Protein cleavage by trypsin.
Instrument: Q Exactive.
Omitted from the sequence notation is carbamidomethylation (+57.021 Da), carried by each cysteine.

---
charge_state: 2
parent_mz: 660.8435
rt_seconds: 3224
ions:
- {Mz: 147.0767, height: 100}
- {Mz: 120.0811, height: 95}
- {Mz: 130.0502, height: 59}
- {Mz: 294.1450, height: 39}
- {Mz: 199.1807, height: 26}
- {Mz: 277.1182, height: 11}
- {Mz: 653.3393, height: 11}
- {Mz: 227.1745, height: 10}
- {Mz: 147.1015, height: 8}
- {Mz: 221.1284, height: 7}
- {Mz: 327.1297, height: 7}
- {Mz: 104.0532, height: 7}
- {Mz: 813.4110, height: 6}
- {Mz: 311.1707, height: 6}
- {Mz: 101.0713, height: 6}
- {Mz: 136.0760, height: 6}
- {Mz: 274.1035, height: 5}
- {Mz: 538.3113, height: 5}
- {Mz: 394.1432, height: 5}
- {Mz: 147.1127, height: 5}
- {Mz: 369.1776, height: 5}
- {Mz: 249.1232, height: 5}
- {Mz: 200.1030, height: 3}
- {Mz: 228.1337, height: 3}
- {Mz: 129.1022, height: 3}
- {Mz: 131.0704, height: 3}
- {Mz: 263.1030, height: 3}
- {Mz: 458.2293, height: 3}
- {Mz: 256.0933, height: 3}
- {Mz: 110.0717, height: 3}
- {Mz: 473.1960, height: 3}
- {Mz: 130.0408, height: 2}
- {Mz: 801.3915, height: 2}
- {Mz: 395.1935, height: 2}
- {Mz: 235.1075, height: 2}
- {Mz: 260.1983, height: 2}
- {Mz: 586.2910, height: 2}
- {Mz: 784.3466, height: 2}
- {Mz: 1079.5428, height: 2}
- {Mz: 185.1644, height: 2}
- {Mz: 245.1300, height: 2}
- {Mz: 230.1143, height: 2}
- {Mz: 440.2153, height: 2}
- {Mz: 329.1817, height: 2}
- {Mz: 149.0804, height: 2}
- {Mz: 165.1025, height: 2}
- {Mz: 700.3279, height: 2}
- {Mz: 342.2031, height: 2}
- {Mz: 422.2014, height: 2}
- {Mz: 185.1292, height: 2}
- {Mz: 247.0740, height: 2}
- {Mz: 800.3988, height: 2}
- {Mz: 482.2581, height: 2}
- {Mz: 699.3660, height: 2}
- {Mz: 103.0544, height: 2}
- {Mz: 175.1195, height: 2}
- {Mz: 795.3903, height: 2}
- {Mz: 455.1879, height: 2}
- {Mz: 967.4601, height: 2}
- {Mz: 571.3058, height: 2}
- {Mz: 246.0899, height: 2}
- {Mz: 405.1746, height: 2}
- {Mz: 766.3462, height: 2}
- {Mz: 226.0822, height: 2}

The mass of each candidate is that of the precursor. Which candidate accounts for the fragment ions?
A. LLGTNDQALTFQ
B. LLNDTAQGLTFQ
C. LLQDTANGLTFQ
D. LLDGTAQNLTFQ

D
Ion types: b and y; matched: 5 for A, 5 for B, 6 for C and 8 for D.

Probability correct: 0.99
Identified fragments:
147.0767	y1
294.1450	y2
395.1935	y3
227.1745	b2
342.2031	b3
571.3058	b6
699.3660	b7
813.4110	b8
130.0502	y1-NH3
277.1182	y2-NH3
482.2581	b5-H2O
199.1807	a2
200.1030	internal AQ
221.1284	internal TF-CO
228.1337	internal NL
230.1143	internal GTA
249.1232	internal TF
256.0933	internal DGT-H2O
274.1035	internal DGT
311.1707	internal NLT-H2O
329.1817	internal NLT
101.0713	imm Q
120.0811	imm F